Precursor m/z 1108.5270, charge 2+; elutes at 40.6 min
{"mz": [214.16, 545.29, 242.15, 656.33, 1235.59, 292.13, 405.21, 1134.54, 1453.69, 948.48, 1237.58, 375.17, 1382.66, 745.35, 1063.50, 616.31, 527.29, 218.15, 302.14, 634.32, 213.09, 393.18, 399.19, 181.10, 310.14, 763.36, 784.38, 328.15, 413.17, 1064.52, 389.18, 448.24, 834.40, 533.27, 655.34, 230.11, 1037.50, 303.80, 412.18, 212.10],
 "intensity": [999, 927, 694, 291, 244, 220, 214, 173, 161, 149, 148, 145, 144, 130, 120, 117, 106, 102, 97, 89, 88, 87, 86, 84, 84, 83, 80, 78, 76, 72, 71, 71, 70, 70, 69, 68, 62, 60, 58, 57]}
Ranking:
1. (cam)-ALYQTEAFTADFQQPTEAK 0.75
2. something else 0.25
Matched peaks:
mz,ion
212.10,int QT-H2O
214.16,a2
218.15,y2
230.11,int QT
242.15,b2
292.13,int YQ
302.14,int TEA
310.14,int PTE-H2O
328.15,int PTE
375.17,int YQT-H2O
393.18,int YQT
399.19,int PTEA
405.21,b3
448.24,y4
527.29,y5-H2O
533.27,b4
545.29,y5
616.31,b5-H2O
634.32,b5
655.34,y6-H2O
656.33,y6-NH3
745.35,b6-H2O
763.36,b6
784.38,y7-NH3
834.40,b7
948.48,y8
1063.50,y9
1064.52,b9-H2O
1134.54,y10
1235.59,y11
1382.66,y12
1453.69,y13

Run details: Sample source (organism): Mus musculus. Sample details: strain: C57BL/6; material: knee joint cartilage; health: osteoarthritis (anterior cruciate ligament transection). The protease here was trypsin. Instrument | Q Exactive HF.